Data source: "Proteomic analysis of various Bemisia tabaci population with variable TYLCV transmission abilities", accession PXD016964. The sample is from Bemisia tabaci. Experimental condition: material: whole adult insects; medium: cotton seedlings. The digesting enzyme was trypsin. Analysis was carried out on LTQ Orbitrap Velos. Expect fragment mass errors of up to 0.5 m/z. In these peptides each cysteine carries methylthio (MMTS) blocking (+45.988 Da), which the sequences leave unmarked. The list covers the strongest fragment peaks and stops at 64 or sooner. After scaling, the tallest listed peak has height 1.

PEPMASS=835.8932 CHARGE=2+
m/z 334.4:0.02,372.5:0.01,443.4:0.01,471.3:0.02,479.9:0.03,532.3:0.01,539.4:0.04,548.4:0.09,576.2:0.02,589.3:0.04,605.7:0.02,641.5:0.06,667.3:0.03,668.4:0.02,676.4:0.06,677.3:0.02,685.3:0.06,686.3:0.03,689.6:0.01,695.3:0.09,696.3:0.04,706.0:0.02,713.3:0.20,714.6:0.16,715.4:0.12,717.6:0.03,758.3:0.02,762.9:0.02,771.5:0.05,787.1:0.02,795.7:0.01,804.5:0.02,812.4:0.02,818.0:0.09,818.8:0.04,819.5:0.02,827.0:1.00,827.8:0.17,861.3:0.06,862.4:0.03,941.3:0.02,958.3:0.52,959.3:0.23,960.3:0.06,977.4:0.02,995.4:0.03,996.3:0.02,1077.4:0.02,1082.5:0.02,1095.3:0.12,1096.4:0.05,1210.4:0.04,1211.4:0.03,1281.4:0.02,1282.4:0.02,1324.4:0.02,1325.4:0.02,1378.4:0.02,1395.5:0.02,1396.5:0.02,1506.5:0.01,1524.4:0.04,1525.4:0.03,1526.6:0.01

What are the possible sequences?
1) EIFADHPGQSGGGAAEK	very high

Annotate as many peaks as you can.
589.3 -> y7 | 676.4 -> y8 | 861.3 -> y10 | 958.3 -> y11 | 479.9 -> y11++ | 1095.3 -> y12 | 548.4 -> y12++ | 1210.4 -> y13 | 1281.4 -> y14 | 641.5 -> y14++ | 714.6 -> y15++ | 771.5 -> y16++ | 713.3 -> b6 | 995.4 -> b9 | 695.3 -> b6-H2O | 685.3 -> a6 | 827.0 -> precursor-H2O++ | 677.3 -> y8 iso1 | 696.3 -> b6-H2O iso1 | 862.4 -> y10 iso1 | 959.3 -> y11 iso1 | 996.3 -> b9 iso1 | 1096.4 -> y12 iso1 | 1211.4 -> y13 iso1 | 1282.4 -> y14 iso1

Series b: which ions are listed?
b6 and b9.

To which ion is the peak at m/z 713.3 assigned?
m/z 713.3 is labelled b6, which refers to the first 6 residues (EIFADH), charge 1+.

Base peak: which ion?
m/z 827.0 represents precursor-H2O++, namely the whole peptide after loss of water.

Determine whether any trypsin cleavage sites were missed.
Missed sites: 0.